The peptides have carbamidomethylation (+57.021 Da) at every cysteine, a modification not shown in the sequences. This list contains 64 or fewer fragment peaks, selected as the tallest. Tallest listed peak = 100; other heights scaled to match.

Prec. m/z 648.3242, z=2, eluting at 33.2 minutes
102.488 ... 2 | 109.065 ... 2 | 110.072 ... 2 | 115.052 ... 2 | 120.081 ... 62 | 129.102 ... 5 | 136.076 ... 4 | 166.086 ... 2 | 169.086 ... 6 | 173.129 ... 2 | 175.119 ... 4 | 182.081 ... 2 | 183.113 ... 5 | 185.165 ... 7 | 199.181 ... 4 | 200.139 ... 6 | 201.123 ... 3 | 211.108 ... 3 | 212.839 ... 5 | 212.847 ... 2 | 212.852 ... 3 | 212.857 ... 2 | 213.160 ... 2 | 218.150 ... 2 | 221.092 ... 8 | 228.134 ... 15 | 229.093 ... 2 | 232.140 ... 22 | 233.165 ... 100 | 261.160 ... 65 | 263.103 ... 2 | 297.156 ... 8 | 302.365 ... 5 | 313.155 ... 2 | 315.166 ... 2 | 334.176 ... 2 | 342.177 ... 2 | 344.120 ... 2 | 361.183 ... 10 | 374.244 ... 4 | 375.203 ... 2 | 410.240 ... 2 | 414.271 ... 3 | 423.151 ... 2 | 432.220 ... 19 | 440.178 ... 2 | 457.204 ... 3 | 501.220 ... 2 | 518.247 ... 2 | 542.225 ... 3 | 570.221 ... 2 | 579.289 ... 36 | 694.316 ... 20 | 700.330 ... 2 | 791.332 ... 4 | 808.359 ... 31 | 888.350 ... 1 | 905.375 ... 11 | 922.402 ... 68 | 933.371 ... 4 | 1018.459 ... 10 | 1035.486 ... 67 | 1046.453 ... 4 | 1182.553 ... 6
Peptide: LFLNNDFAEGR
Match probability: 0.99
Formula: C58H86N16O18
Matched intensity: 83%
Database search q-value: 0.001
Measured neutral mass: 1294.634 Da
Order not shown by the fragments: none
Explained peaks: 175.119 = y1; 232.140 = y2; 361.183 = y3; 432.220 = y4; 579.289 = y5; 694.316 = y6; 808.359 = y7; 922.402 = y8; 1035.486 = y9; 518.247 = y9++; 1182.553 = y10; 261.160 = b2; 374.244 = b3; 791.332 = y7-NH3; 905.375 = y8-NH3; 1018.459 = y9-NH3; 700.330 = b6-NH3; 233.165 = a2; 200.139 = int LN-CO; 228.134 = int LN; 229.093 = int NN; 263.103 = int DF; 342.177 = int LNN; 344.120 = int NND; 375.203 = int FLN; 457.204 = int LNND; 120.081 = immonium F

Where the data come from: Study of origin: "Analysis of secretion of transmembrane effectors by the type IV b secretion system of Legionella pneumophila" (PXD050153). The material is from Legionella pneumophila. Digestion enzyme: trypsin. Precursors were fragmented using HCD; instrument: Q Exactive.